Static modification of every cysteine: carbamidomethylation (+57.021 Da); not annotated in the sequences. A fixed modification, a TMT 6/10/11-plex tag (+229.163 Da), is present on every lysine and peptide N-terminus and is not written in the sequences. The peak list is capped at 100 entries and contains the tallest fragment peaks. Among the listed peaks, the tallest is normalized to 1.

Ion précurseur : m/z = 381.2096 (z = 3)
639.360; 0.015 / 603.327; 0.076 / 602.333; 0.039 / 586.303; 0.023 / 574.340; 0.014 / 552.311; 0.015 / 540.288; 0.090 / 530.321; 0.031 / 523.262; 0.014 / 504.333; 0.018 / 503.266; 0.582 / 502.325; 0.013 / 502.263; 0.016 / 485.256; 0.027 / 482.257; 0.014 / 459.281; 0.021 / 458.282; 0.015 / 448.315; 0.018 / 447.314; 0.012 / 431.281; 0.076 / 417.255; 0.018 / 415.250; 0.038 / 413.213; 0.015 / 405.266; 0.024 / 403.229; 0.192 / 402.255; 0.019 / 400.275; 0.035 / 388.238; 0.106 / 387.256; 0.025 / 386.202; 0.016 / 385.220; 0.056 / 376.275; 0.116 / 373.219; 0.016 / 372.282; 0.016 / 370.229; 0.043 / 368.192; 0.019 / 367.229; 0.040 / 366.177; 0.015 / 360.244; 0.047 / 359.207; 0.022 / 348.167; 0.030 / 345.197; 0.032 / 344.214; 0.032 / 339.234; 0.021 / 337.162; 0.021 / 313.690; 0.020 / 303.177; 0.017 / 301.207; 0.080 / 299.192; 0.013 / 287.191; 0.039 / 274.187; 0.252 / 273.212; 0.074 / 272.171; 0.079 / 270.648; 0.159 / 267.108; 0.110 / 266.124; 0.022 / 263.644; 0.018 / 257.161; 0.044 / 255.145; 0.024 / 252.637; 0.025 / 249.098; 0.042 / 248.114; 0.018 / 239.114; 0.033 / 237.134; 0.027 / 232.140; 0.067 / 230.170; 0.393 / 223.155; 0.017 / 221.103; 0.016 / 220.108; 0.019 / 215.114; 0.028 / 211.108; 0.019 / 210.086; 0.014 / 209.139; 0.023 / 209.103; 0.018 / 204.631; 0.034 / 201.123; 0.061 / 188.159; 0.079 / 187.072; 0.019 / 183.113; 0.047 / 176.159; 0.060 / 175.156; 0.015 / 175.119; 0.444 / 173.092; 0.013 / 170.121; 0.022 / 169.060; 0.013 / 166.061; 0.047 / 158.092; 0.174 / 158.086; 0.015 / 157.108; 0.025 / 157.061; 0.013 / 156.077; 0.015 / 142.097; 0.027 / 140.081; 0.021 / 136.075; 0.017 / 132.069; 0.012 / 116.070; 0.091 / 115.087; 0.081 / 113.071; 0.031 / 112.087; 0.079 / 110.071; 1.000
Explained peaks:
  175.119 y1 +R
  274.187 y2 +V
  403.229 y3 +E
  540.288 y4 +H
  270.648 y4 2+
  639.360 y5 +V
  301.207 b1 +A
  388.238 b2 +S
  503.266 b3 +D
  602.333 b4 +V
  157.108 y1-H2O
  158.092 y1-NH3
  257.161 y2-NH3
  385.220 y3-H2O
  386.202 y3-NH3
  523.262 y4-NH3
  370.229 b2-H2O
  485.256 b3-H2O
  273.212 a1
  360.244 a2
  574.340 a4
  209.139 int(VH-CO)
  237.134 int(VH)
  239.114 int(HE-CO)
  249.098 int(HE-H2O)
  267.108 int(HE)
  348.167 int(VHE-H2O)
  366.177 int(VHE)
  110.071 immonium H
  112.087 immonium R-NH3
  230.170 whole tag
Rank 1: ASDVHEVR - 99%
Modifications: only the fixed ones
Calculated monoisotopic mass: 1140.6090 Da
Bond coverage: 7 of 7
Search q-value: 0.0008
Neutral mass: 1140.607 Da
Residues whose order the peaks leave open: none

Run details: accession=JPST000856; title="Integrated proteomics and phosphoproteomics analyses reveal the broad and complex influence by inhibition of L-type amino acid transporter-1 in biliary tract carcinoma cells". The sample under study is from Homo sapiens. The sample: strain: KKU-100; material: biliary tract cancer cells; extract: whole proteome. Cleavage enzyme: trypsin. The instrument in this experiment was Q Exactive.